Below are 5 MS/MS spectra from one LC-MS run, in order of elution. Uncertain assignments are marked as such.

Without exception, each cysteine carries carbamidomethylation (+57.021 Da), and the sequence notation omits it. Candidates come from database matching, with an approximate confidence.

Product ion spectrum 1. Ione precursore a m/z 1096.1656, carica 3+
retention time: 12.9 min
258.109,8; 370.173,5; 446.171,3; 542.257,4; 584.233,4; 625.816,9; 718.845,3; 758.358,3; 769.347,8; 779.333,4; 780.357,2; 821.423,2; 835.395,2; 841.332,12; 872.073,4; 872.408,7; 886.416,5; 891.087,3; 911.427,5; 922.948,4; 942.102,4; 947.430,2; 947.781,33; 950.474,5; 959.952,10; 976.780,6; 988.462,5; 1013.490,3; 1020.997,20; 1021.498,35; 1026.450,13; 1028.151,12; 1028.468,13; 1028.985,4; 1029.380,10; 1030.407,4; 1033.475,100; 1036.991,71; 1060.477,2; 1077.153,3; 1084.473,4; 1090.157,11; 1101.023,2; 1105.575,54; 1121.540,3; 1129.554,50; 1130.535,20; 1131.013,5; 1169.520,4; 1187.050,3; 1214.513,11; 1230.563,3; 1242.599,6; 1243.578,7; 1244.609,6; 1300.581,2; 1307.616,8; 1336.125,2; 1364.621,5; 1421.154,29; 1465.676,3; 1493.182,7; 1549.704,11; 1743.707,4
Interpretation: GMP(ox)GSP(ox)GGPGSDGKPGPP(ox)GSQGESGRP(ox)GPP(ox)GPSGPR
Chance of being right: 30%
Other possibilities: other [70%]
Precursor neutral mass: 3285.475 Da
Explained peaks: 258.109 [P(ox)GS internal], 446.171 [b5], 542.257 [PGSDGK internal], 625.816 [y13^2+], 718.845 [y15^2+], 911.427 [y19^2+], 950.474 [y10], 959.952 [y20^2+], 988.462 [y21^2+], 1028.468 [y22-NH3^2+], 1029.380 [b12], 1033.475 [y34^3+], 1036.991 [y22^2+], 1077.153 [y35^3+], 1090.157 [parent-H2O^3+], 1101.023 [y23^2+], 1129.554 [y24^2+], 1187.050 [y25^2+], 1214.513 [b14], 1230.563 [y26^2+], 1307.616 [y28^2+], 1336.125 [y29^2+], 1364.621 [y30^2+], 1421.154 [y31^2+], 1493.182 [y33^2+], 1549.704 [y34^2+]

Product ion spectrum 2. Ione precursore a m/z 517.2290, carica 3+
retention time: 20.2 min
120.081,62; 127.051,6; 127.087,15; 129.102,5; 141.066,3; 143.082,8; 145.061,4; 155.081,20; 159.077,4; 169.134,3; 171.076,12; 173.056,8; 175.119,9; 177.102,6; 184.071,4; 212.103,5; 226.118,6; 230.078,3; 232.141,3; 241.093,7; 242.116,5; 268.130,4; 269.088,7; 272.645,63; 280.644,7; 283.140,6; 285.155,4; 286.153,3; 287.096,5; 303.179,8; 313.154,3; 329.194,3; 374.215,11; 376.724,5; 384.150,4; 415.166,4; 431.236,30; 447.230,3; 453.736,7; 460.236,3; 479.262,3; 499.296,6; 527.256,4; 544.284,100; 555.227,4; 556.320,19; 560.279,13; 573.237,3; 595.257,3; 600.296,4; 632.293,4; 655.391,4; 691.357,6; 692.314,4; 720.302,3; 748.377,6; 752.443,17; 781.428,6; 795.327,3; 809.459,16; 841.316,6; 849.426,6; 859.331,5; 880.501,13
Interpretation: GDGGPP(ox)GM(ox)TGFP(ox)GAAGR
Chance of being right: 60%
Other possibilities: GDGGP(ox)P(ox)GMTGFP(ox)GAAGR [10%]; other [30%]
Precursor neutral mass: 1548.665 Da
Explained peaks, assuming the first: 120.081 [immonium F], 127.087 [GP-CO internal], 141.066 [TG-H2O internal], 143.082 [AA internal], 145.061 [a2], 155.081 [GP internal], 159.077 [TG internal], 171.076 [P(ox)G internal], 173.056 [b2], 175.119 [y1], 212.103 [GGP internal], 230.078 [b3], 232.141 [y2], 242.116 [P(ox)GA internal], 268.130 [GPP(ox) internal], 269.088 [b4-H2O], 272.645 [y6^2+], 286.153 [y3-NH3], 287.096 [b4], 303.179 [y3], 313.154 [P(ox)GAA internal], 374.215 [y4], 384.150 [b5], 415.166 [PP(ox)GM(ox) internal], 431.236 [y5], 527.256 [y6-NH3], 544.284 [y6], 573.237 [PP(ox)GM(ox)TG internal], 600.296 [y13-CH4SO^2+], 632.293 [y13^2+], 691.357 [y7], 748.377 [y8], 795.327 [b10-CH4SO], 841.316 [b10-H2O], 849.426 [y9], 859.331 [b10]

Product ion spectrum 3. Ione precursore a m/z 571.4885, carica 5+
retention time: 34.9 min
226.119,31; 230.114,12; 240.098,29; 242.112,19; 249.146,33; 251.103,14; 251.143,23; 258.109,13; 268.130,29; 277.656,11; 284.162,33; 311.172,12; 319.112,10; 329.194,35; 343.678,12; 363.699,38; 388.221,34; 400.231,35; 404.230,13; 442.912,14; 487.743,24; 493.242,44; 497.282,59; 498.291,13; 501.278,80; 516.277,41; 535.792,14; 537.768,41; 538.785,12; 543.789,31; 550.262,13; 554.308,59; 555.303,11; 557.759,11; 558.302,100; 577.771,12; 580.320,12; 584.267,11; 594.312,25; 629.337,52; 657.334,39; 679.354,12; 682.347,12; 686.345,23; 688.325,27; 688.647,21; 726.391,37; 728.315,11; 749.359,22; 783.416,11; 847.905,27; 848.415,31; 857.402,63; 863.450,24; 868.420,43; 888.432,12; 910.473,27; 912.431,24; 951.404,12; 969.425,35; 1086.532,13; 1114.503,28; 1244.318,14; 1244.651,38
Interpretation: GLTGPIGPP(ox)GPAGAPGDKGESGPSGPAGPTGAR
Chance of being right: 30%
Other possibilities: other [70%]
Precursor neutral mass: 2852.406 Da
Explained peaks: 226.119 [GPA internal], 230.114 [TGA internal], 242.112 [SGP internal], 251.143 [y5^2+], 268.130 [GPP(ox) internal], 311.172 [b4-H2O], 363.699 [y8^2+], 404.230 [y4], 493.242 [PP(ox)GPAG internal], 501.278 [y5], 558.302 [y6], 584.267 [PGDKGE internal], 629.337 [y7], 726.391 [y8], 783.416 [y9], 847.905 [y19^2+], 863.450 [b10]

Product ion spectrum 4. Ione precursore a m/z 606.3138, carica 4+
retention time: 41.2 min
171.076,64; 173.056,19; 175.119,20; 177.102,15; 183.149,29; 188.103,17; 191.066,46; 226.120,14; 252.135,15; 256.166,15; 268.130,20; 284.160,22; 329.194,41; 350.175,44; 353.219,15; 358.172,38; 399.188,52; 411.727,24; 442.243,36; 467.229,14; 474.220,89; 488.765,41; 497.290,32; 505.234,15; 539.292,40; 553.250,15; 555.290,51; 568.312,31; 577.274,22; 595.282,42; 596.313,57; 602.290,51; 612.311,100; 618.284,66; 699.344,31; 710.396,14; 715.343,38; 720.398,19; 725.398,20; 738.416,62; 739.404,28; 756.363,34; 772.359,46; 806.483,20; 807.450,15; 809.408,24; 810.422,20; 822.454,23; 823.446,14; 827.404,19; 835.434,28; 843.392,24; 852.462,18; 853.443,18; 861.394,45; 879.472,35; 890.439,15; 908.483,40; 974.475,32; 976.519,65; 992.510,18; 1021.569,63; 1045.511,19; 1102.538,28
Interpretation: GPPGSAGAPGKDGLNGLPGPIGP(ox)P(ox)GPR
Chance of being right: 35%
Other possibilities: other [65%]
Precursor neutral mass: 2421.226 Da
Explained peaks: 175.119 [y1], 226.120 [GAP internal], 252.135 [b3], 268.130 [P(ox)GP internal], 284.160 [IGP(ox) internal], 329.194 [y3], 358.172 [GKDG internal], 411.727 [y8^2+], 442.243 [y4], 467.229 [b6], 488.765 [y10^2+], 555.290 [y5], 568.312 [PGKDGL internal], 577.274 [b8-H2O], 595.282 [b8], 612.311 [y6], 725.398 [y7], 822.454 [y8], 879.472 [y9], 974.475 [b12-H2O], 976.519 [y10]

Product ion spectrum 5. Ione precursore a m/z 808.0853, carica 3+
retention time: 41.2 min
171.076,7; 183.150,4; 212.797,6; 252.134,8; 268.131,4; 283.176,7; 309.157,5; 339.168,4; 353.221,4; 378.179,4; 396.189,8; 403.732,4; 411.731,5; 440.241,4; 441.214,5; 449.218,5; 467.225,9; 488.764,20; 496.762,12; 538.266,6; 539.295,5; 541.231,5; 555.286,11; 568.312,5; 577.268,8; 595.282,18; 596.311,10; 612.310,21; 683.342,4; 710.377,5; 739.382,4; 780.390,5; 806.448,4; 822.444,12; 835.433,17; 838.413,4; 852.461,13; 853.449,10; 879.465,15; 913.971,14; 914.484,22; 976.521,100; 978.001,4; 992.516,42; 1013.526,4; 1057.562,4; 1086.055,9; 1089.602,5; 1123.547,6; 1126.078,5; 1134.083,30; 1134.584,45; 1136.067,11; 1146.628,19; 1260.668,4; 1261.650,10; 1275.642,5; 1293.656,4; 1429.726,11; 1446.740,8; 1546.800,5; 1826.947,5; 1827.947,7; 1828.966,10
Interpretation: unassigned
Precursor neutral mass: 2421.234 Da

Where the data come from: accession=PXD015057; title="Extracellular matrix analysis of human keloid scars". The sample comes from Homo sapiens. The sample: material: dermis (de-epithelialized skin); extract: 4 M guanidine hydrochloride (integral ECM fraction). Digestion enzyme: trypsin. Instrument for these spectra: Q Exactive.